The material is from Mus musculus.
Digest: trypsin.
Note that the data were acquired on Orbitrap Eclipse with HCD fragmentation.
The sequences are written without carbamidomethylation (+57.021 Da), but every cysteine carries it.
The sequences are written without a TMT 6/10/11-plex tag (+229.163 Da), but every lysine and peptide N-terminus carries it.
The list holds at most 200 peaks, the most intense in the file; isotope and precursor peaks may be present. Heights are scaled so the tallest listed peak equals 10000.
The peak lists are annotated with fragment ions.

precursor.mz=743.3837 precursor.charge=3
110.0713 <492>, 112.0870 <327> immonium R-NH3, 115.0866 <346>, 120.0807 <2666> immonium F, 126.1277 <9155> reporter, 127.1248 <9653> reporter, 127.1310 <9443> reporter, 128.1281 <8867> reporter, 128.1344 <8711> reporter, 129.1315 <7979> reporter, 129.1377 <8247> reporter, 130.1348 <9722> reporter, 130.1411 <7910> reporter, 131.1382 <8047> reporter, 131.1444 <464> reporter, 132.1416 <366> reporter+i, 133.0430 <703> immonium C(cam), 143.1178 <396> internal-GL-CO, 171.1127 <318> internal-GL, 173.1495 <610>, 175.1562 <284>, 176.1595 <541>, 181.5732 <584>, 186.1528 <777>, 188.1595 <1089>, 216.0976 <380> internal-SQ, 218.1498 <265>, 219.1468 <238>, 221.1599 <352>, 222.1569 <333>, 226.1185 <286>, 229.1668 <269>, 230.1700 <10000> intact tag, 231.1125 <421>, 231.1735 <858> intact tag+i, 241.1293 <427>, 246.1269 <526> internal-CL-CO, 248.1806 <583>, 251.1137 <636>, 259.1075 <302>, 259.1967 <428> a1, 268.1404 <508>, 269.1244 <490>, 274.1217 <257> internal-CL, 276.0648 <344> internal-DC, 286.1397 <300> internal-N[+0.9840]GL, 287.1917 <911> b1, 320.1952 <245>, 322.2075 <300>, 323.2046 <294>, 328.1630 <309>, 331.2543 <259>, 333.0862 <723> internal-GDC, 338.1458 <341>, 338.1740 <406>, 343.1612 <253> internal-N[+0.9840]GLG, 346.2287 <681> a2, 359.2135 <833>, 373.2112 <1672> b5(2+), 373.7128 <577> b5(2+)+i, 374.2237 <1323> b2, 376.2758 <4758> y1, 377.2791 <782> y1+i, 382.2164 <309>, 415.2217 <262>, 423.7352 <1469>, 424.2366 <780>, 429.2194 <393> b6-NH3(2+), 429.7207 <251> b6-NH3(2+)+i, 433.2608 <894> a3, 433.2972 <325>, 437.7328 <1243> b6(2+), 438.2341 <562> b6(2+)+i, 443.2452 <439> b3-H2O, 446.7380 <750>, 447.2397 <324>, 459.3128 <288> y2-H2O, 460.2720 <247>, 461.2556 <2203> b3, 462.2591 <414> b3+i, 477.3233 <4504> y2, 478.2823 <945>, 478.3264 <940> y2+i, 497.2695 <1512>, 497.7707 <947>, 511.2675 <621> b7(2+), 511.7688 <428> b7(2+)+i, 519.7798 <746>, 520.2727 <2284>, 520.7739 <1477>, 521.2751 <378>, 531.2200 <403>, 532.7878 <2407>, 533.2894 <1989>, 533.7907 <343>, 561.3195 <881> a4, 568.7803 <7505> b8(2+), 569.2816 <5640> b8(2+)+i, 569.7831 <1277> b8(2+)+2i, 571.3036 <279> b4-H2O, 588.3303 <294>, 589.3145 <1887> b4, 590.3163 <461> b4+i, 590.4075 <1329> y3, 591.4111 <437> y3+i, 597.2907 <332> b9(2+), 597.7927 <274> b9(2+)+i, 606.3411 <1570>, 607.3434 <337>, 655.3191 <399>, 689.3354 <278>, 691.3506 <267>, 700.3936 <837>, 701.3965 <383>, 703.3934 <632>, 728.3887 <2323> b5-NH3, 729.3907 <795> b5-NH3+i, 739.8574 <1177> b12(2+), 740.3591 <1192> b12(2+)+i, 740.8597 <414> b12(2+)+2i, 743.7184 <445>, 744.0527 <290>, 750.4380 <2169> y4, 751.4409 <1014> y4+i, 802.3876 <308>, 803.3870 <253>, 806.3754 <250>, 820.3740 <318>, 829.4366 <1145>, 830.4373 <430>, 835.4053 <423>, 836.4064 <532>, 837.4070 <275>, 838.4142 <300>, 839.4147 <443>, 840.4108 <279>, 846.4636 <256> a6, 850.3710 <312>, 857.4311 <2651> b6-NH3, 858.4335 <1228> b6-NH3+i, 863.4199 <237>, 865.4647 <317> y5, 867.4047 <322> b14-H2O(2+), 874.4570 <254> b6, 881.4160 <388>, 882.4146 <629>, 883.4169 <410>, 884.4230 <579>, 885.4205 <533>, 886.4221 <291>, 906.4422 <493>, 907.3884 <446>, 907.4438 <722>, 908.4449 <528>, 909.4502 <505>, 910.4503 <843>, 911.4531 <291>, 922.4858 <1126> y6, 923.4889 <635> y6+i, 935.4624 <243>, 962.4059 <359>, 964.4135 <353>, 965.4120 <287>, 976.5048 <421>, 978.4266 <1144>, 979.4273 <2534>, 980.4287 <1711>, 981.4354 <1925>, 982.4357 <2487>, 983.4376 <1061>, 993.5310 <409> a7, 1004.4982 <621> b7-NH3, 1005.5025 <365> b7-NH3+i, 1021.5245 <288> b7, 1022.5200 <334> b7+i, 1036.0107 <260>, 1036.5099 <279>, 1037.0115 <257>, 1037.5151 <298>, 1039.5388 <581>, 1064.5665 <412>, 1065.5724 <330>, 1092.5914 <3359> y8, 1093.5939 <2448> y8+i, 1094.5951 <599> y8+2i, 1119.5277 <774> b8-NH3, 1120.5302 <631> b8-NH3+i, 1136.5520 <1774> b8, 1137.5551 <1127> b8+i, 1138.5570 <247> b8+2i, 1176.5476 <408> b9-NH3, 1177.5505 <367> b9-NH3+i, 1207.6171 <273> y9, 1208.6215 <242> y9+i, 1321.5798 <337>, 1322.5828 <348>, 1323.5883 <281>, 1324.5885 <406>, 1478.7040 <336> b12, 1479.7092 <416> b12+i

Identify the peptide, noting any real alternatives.
GSSQREFN[+0.9840]GLGDCLTK
Assignment confidence: 0.99
Alternative assignments: none found

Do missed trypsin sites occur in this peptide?
Total missed: 1 (after R5).

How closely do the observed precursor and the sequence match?
Calculation gives m/z 743.3842, hence an error of -0.7 ppm.

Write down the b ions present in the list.
b1, b2, b3, b4, b5, b6, b7, b8, b9 and b12.

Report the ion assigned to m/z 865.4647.
The ion at m/z 865.4647 is y5, corresponding to the last 5 residues (DCLTK), charge 1+.